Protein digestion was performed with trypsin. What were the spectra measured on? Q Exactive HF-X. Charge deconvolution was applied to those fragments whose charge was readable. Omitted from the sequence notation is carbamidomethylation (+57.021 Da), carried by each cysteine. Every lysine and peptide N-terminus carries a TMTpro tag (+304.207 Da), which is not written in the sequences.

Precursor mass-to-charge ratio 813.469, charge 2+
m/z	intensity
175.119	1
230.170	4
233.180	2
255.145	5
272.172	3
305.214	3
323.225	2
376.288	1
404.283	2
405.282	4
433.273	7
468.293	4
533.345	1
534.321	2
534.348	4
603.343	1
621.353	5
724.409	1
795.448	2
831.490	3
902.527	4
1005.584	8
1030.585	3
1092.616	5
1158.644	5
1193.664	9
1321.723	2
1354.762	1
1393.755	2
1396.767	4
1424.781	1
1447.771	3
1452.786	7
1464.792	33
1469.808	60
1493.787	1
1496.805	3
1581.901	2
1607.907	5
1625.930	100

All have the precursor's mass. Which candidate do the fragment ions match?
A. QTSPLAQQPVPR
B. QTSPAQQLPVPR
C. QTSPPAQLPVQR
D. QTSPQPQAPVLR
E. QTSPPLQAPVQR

A
The counts of b and y ions that match are 16 for A, 11 for B, 7 for C, 7 for D and 7 for E.

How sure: firm, 99%
Annotated peaks: precursor 1625.930; y11 1193.664; y9 1005.584; b1 433.273; y2-NH3 255.145; b3 621.353; y10 1092.616; b8 1158.644; y4 468.293; b6 902.527; a1 405.282; y2 272.172; cleaved tag 305.214; b5 831.490; b7 1030.585; b2 534.321; y7 795.448; y1 175.119; b10 1354.762; y6 724.409; b3-H2O 603.343